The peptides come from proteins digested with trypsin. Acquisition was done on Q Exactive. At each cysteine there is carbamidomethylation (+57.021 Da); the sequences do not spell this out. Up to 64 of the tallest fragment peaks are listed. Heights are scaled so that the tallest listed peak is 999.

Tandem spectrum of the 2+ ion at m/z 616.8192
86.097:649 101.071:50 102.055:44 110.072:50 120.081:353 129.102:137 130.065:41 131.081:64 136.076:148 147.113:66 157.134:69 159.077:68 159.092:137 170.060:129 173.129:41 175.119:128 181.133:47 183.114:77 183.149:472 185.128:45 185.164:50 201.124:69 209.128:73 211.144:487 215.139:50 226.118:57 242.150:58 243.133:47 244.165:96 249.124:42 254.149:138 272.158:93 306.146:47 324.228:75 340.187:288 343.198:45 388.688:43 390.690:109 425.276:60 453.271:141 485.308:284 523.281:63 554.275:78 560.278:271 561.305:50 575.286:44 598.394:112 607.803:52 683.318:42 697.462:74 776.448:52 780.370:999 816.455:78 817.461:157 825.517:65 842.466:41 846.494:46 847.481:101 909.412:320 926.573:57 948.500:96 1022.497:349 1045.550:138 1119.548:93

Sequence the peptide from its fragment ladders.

Precursor: m/z 616.8192; charge: 2+; neutral mass: 1231.624 Da.

y series, reading in from the C-terminus, initial value water plus a proton (19.018):
y1 175.119: +156.101 = R
y? 554.275: +379.156 = a gap, not read here
y? 683.318: +129.043 = E
y? 780.370: +97.052 = P
y? 909.412: +129.042 = E
y? 1022.497: +113.085 = L/I
y? 1119.548: +97.051 = P
From the last y ion to the whole peptide (MH+): 113.08 = L/I

Reading from the N-terminal end, the b series starts at a proton (1.007):
b2 211.144: +210.137 = a gap that may be L/I + P (this step gives no order)
b3 324.228: +113.084 = L/I
b4 453.271: +129.043 = E

These singly charged ions give only part of the sequence: LPLEPE{379.156}R. L is written for L/I.

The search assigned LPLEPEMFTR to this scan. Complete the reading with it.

379.156 Da is MFT, whose residues add up to 379.157.
Its calculated mass is 1231.627 Da, and the precursor gives 1231.624.

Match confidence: 0.99
Identified fragments:
86.097	imm L/I
102.055	imm E
120.081	imm F
175.119	y1+
183.149	a2+
211.144	b2+
215.139	int. LE-CO
243.133	int. LE
249.124	int. FT
324.228	b3+
340.187	int. PLE
390.690	y6++
425.276	a4+
453.271	b4+
554.275	y4+
560.278	y9++
683.318	y5+
780.370	y6+
909.412	y7+
1022.497	y8+
1119.548	y9+